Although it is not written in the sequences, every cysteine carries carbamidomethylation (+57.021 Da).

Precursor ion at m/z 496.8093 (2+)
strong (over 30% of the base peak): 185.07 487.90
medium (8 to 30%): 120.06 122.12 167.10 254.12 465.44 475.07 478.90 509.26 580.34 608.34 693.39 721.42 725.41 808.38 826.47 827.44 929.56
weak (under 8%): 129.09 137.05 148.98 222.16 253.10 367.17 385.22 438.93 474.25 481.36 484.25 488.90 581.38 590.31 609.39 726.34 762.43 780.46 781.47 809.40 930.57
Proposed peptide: R[+10.0083]TGALVLSR[+10.0083] (confidence 99%)
Modifications: a heavy SILAC label on R1 and a heavy SILAC label on R9
Elemental formula: C29[13C]12H77N7[15N]8O12
Error: -0.1 ppm
Share of listed intensity explained: 72%
Cleavages seen: 6 of 8
Species: Homo sapiens
Order not fixed by the main ion series: G3-L5
Labelled peaks: y1-H2O 167.10 | y1 185.07 | y2-H2O 254.12 | y3-H2O 367.17 | y3 385.22 | a5 481.36 | y4 484.25 | parent-H2O++ 487.90 | b5 509.26 | y5-NH3 or a6 580.34 | b6-H2O 590.31 | b6 608.34 | b6 isotope 609.39 | a7 693.39 | b7 721.42 | y7 725.41 | y7 isotope 726.34 | a8 780.46 | b8 808.38 | y8 826.47 | y8 isotope 827.44

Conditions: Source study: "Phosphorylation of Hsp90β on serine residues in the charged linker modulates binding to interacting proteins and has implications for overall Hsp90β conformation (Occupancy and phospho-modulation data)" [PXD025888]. The sample was sourced from Homo sapiens. Recorded on Orbitrap Fusion. MS2 resolution: low (0.5 m/z tolerance).